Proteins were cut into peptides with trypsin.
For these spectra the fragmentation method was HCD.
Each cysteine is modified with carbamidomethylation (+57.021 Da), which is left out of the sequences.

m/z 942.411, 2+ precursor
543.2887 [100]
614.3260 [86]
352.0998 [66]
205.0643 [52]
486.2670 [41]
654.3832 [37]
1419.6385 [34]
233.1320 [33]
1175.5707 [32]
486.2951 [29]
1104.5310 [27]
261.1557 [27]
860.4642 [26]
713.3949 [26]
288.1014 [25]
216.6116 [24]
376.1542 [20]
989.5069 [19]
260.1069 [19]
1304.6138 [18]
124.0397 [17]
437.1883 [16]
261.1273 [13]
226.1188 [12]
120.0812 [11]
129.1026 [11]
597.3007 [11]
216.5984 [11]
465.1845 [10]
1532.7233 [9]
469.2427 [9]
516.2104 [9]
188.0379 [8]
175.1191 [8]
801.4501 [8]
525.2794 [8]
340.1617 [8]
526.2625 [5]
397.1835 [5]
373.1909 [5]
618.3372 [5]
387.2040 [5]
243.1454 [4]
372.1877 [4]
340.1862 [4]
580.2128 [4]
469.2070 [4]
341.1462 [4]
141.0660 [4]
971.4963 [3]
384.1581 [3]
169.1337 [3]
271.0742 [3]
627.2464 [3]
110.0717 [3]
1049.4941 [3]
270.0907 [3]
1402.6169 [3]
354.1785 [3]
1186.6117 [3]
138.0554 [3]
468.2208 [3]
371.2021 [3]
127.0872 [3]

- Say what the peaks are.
  261.16 is y2 | 486.27 is y4 | 543.29 is y5 | 614.33 is y6 | 713.39 is y7 | 860.46 is y8 | 989.51 is y9 | 1104.53 is y10 | 1175.57 is y11 | 1304.61 is y12 | 1419.64 is y13 | 1532.72 is y14 | 205.06 is b2 | 352.10 is b3 | 465.18 is b4 | 580.21 is b5 | 129.10 is y1-18 | 243.15 is y2-18 | 371.20 is y3-18 | 372.19 is y3-17 | 469.24 is y4-17 | 526.26 is y5-17 | 597.30 is y6-17 | 971.50 is y9-18 | 1402.62 is y13-17 | 141.07 is b2-64 | 288.10 is b3-64 | 516.21 is b5-64 | 437.19 is a4 | 226.12 is internal PQ | 233.13 is internal M(+15.99)I-28 | 261.13 is internal M(+15.99)I | 340.16 is internal PQN | 354.18 is internal AGPQ | 376.15 is internal M(+15.99)ID | 397.18 is internal GPQN | 120.08 is F immonium

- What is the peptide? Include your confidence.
  GM(+15.99)M(+15.99)IDEADEFVAGPQNK
Confidence: high
Other contenders: none

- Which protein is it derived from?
  Integrator complex subunit 6-like (INTS6L, Q5JSJ4, Homo sapiens), residues 592 to 608 (other genes whose proteins hold it: 1).

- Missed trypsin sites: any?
  No site was missed.

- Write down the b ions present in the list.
  b2, b3, b4 and b5.

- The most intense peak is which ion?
  Ion: y5. m/z: 543.2887. Corresponds to the last 5 residues (GPQNK), charge 1+.